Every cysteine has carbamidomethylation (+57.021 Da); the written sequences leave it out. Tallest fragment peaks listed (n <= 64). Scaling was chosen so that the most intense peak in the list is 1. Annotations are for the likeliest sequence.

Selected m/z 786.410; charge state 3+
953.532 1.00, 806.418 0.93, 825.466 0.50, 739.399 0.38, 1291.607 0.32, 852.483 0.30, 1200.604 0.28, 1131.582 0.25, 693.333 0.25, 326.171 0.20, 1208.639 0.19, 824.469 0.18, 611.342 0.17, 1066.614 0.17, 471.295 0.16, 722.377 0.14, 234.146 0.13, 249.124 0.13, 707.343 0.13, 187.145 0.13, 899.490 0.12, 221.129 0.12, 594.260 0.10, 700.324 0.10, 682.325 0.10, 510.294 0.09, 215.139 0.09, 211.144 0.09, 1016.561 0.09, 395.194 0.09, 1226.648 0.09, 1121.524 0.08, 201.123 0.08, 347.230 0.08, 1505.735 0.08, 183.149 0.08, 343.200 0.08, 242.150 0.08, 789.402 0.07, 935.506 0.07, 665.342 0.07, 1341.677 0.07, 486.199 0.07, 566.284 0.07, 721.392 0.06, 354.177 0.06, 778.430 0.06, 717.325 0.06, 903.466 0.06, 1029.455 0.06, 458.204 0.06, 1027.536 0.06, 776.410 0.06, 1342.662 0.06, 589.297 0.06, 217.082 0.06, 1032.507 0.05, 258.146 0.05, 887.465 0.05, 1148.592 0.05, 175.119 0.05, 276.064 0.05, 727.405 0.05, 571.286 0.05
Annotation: 953.532 y8; 806.418 b8; 739.399 y6; 1291.607 b12; 852.483 y7; 1131.582 b11; 693.333 b7; 326.171 int PLD; 1208.639 y10-H2O; 611.342 y5; 1066.614 y9; 722.377 y6-NH3; 234.146 y2; 187.145 int IT-CO; 594.260 b6; 510.294 y4; 215.139 int IT; 211.144 int LP; 1016.561 b10; 395.194 b8-NH3²⁺; 1226.648 y10; 201.123 int LS; 347.230 y3; 1505.735 b14; 183.149 int LP-CO; 343.200 int TIQ; 242.150 int IQ; 665.342 a7; 1341.677 y11; 486.199 int PLDC; 721.392 y6-H2O; 903.466 b9; 776.410 y13²⁺; 276.064 int DC
ID: VGADNHVLPLDCITIQTYLSK [very high]
Modifications: only the fixed ones; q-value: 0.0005; Protein: Glycogen debranching enzyme isoform X2 (agla, A0AC58H2E3); Position in protein: 115-135; Neutral mass: 2356.208 Da

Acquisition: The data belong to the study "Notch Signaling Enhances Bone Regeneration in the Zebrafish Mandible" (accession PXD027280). Taxon: Danio rerio. Sample details: material: regenerating mandible tissue. Enzymatic digestion was performed using trypsin. The instrument was Q Exactive HF. Peaks come from MaxQuant's processed lists, in which most multiply charged fragments are given as 1+.